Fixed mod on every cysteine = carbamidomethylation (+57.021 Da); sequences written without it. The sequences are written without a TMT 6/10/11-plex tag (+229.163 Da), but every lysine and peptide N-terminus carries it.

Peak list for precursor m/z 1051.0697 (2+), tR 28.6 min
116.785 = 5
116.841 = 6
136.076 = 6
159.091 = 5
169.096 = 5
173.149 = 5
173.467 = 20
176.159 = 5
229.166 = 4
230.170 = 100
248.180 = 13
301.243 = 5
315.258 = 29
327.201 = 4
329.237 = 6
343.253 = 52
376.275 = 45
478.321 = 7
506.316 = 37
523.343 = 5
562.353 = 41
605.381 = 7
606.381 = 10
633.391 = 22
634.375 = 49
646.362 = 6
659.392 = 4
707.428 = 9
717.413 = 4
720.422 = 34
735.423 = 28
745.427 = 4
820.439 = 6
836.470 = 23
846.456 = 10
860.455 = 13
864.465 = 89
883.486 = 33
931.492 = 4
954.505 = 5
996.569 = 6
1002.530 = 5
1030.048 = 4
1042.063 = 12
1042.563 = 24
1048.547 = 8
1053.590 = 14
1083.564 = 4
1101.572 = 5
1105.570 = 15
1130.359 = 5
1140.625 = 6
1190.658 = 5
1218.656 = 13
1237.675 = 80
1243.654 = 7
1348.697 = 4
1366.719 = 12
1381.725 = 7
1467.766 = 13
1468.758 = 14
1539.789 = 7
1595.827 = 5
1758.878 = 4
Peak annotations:
376.275,y1+ +K
562.353,y2+ +W
633.391,y3+ +A
720.422,y4+ +S
883.486,y5+ +Y
996.569,y6+ +I
1053.590,y7+ +G
1140.625,y8+ +S
1237.675,y9+ +P
1366.719,y10+ +E
1467.766,y11+ +T
1595.827,y12+ +Q
1758.878,y13+ +Y
343.253,b1+ +L
506.316,b2+ +Y
634.375,b3+ +Q
735.423,b4+ +T
864.465,b5+ +E
1048.547,b7+ +PS
1105.570,b8+ +G
1218.656,b9+ +I
1381.725,b10+ +Y
1468.758,b11+ +S
1539.789,b12+ +A
1348.697,y10-H2O+
717.413,b4-H2O+
846.456,b5-H2O+
315.258,a1+
478.321,a2+
606.381,a3+
707.428,a4+
836.470,a5+
1190.658,a9+
1042.063,precursor-H2O++
1042.563,precursor-NH3++
136.076,imm(Y)
159.091,imm(W)
230.170,whole tag
Proposed peptides:
#1 LYQTEPSGIYSAWK - 99%
Modifications: only the fixed ones; Formula: C93[13C]8H151N19[15N]2O27; Monoisotopic mass: 2100.1297 Da; Protein: Proteasome subunit alpha type (CTHT_0069850, G0SHF6); Position in protein: 148-161; Taxon: Chaetomium thermophilum; Measured neutral mass: 2100.125 Da
Further peaks fit a co-eluting peptide: VSTEVDAAFSFDTQK [z=2] - y3+ 605.381, b4+ 646.362, b5+ 745.427, b6+ 860.455, b7+ 931.492, y6+ 954.505, b8+ 1002.530, y7+ 1101.572, y9+ 1243.654

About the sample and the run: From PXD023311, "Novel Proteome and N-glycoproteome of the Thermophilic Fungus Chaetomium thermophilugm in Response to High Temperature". Sample source (organism): Thermochaetoides thermophila. enzyme=trypsin. Peptides were fragmented with HCD and the spectra were recorded on Q Exactive Plus.